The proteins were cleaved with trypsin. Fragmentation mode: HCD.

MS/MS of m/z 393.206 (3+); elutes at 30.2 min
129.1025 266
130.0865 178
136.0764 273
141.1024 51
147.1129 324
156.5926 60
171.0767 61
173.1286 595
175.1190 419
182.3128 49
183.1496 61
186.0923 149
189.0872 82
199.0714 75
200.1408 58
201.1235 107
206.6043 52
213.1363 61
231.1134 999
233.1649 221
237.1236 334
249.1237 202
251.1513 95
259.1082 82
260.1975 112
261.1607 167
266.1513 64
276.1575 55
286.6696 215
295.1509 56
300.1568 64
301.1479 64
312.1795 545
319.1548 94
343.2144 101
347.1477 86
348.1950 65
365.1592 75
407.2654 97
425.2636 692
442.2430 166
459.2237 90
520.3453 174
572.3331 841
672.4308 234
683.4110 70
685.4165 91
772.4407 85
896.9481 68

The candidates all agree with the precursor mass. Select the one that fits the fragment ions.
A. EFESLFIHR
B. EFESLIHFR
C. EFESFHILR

Candidate A: EFESLFIHR. Count of matched b and y ions: 10 for A, 6 for B and 4 for C.

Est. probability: 0.99
Fragment annotation:
- y1, 175.1190
- y2, 312.1795
- y2²⁺, 156.5926
- y3, 425.2636
- y3²⁺, 213.1363
- y4, 572.3331
- y4²⁺, 286.6696
- y5, 685.4165
- y5²⁺, 343.2144
- y6, 772.4407
- y2-NH3, 295.1509
- y7-H2O²⁺, 442.2430
- b2-H2O, 259.1082
- a2, 249.1237
- SLF internal, 348.1950